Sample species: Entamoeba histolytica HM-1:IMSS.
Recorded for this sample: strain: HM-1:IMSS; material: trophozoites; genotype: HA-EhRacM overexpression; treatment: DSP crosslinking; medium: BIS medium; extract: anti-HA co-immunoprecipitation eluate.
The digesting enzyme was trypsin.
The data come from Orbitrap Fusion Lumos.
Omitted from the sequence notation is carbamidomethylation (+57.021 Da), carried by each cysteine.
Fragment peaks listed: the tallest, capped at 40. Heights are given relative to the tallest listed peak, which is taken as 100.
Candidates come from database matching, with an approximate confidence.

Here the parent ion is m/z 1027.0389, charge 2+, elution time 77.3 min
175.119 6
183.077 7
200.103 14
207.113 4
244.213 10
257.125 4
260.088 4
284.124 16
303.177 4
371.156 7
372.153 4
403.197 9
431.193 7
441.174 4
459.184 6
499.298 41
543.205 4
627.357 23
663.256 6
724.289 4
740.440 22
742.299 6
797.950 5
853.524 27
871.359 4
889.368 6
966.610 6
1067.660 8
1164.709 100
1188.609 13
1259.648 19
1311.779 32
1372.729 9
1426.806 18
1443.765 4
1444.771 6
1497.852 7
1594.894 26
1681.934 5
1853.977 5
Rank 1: AQGDSPADFPTLLIQPVQR
Probability: 99%
PTMs: none | Molecular formula: C91H145N25O29 | Calculated monoisotopic mass: 2052.0640 Da | Share of listed intensity explained: 84% | Cleavages seen: 16 of 18 | Precursor neutral mass: 2052.063 Da
Matched peaks: 175.119 -> y1 | 303.177 -> y2 | 499.298 -> y4 | 627.357 -> y5 | 740.440 -> y6 | 853.524 -> y7 | 966.610 -> y8 | 1067.660 -> y9 | 1164.709 -> y10 | 1311.779 -> y11 | 1426.806 -> y12 | 1497.852 -> y13 | 1594.894 -> y14 | 797.950 -> y14²⁺ | 1681.934 -> y15 | 1853.977 -> y17 | 200.103 -> b2 | 257.125 -> b3 | 372.153 -> b4 | 459.184 -> b5 | 742.299 -> b8 | 889.368 -> b9 | 183.077 -> b2-NH3 | 441.174 -> b5-H2O | 724.289 -> b8-H2O | 871.359 -> b9-H2O | 260.088 -> GDS internal | 284.124 -> PAD internal | 371.156 -> DSPA internal | 431.193 -> PADF internal